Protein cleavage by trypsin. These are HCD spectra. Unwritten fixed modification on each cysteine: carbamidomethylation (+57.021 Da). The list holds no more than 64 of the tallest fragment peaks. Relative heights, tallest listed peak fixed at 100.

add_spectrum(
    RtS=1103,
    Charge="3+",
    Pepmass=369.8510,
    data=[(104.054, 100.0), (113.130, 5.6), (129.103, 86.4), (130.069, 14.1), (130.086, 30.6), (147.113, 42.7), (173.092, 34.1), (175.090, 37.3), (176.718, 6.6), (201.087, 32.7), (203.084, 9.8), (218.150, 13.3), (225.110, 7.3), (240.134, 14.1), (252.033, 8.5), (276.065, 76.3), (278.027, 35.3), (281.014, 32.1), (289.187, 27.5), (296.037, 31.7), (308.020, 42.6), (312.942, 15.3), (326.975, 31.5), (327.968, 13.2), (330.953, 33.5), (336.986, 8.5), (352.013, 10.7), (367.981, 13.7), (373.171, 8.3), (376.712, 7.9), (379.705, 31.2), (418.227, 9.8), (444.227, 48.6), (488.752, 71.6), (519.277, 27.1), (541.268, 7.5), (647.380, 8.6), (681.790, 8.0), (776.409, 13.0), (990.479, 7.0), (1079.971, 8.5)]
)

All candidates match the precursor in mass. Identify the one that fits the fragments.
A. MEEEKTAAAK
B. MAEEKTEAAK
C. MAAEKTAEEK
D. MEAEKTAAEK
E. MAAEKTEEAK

(B)
Matched b and y ions stand at 4 for A, 9 for B, 3 for C, 6 for D and 4 for E.

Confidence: confident, 99%
Annotation:
- imm. M, 104.054
- y1-18, 129.103
- y1-17, 130.086
- y1, 147.113
- internal AE-28, 173.092
- a2, 175.090
- internal AE, 201.087
- b2, 203.084
- y2, 218.150
- y3, 289.187
- internal TEAA, 373.171
- y7-18^2, 379.705
- y4, 418.227
- y8-18^2, 444.227
- y9^2, 488.752
- y5, 519.277
- y6, 647.380
- y7, 776.409